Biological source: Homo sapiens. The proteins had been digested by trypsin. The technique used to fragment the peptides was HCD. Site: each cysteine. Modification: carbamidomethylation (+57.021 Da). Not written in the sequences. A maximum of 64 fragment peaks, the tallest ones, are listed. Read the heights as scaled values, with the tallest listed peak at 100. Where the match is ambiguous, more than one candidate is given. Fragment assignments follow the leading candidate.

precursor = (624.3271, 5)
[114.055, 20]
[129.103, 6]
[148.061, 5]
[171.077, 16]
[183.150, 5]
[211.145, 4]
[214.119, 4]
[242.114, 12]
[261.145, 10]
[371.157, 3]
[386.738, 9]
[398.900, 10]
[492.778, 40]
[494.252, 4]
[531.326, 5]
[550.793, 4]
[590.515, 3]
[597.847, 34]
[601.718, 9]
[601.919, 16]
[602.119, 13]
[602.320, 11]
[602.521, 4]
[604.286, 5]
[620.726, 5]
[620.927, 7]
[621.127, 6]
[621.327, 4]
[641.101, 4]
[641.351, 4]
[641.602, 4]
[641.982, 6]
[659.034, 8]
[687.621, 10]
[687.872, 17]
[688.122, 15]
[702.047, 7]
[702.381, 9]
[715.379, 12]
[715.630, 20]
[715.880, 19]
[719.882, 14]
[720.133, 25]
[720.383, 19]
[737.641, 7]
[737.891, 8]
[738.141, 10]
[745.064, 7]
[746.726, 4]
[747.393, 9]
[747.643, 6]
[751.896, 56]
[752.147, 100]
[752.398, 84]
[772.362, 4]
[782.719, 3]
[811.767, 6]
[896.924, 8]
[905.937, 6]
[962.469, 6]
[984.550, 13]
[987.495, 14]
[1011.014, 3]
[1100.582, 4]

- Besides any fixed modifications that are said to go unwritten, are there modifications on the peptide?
  Modified: yes (acetylation on the N-terminus).

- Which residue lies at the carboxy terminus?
  R, that is, arginine.

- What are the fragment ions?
  y4	531.326
y6^2	386.738
y8	984.550
y8^2	492.778
y10^2	597.847
y10^3	398.900
y16^3	659.034
y17^3	702.047
y18^3	745.064
y20^3	811.767
y25^5	601.718
b1	114.055
b2	171.077
b3	242.114
b4	371.157
b7	772.362
b15^3	604.286
b16^2	962.469
b16^3	641.982
b20^3	782.719
b15-H2O^2	896.924
a3	214.119
prec-H2O^5	620.726
prec-NH3^5	620.927
y25^5 13C	601.919
y25^5 13C2	602.119
y25^5 13C3	602.320
prec-NH3^5 13C	621.127
prec-NH3^5 13C2	621.327
y17^3 13C	702.381

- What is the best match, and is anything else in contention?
  (+42.01)-AGAEWKSLEECLEKHLPLPDLQEVKR [0.99]